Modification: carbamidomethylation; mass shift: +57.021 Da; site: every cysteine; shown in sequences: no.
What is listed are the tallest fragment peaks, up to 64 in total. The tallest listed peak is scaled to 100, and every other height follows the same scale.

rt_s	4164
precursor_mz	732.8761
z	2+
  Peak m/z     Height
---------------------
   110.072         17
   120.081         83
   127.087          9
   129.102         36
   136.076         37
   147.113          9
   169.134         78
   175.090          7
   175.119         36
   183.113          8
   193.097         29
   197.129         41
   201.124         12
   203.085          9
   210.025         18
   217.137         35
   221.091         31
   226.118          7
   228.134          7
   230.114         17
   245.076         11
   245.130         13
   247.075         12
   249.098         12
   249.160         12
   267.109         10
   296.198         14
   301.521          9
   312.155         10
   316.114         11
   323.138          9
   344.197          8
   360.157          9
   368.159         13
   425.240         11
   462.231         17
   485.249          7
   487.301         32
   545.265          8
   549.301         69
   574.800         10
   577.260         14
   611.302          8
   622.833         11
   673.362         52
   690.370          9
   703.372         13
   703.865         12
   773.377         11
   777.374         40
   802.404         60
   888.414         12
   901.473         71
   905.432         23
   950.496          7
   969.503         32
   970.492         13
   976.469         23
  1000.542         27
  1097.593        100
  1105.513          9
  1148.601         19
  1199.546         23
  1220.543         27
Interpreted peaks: 1097.593 is y10 | 120.081 is imm(F) | 169.134 is int. PV-CO | 901.473 is y8 | 549.301 is y10²⁺ | 802.404 is y7 | 673.362 is y6 | 197.129 is int. PV | 136.076 is imm(Y) | 129.102 is y1-H2O | 487.301 is y4 | 221.091 is b2 | 193.097 is a2 | 1000.542 is y9 | 296.198 is int. PVV | 368.159 is b3 | 316.114 is int. EGE | 622.833 is y11²⁺ | 425.240 is int. PVVE | 147.113 is y1 | 344.197 is int. FPV | 611.302 is int. PVVEGE
Sequences that fit:
* GYFPVVEGEPSRK (secure, 99%)
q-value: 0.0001
Neutral mass: 1463.738 Da
Order not fixed by the main ion series: G1-Y2, G8-E9, P10-R12
Probable second peptide in the scan: LMDEAQSLDTADR, charge 2, m/z 732.84; its peaks: 175.119 is y1 | 245.130 is b2 | 360.157 is b3 | 462.231 is y4 | 577.260 is y5 | 777.374 is y7 | 888.414 is b8 | 905.432 is y8 | 976.469 is y9 | 1105.513 is y10 | 1220.543 is y11

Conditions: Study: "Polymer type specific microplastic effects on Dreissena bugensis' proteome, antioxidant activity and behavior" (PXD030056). The sample was sourced from Dreissena rostriformis bugensis. Conditions of this sample: material: digestive gland. Digest: trypsin. Tandem mass spectra were obtained on Q Exactive HF-X.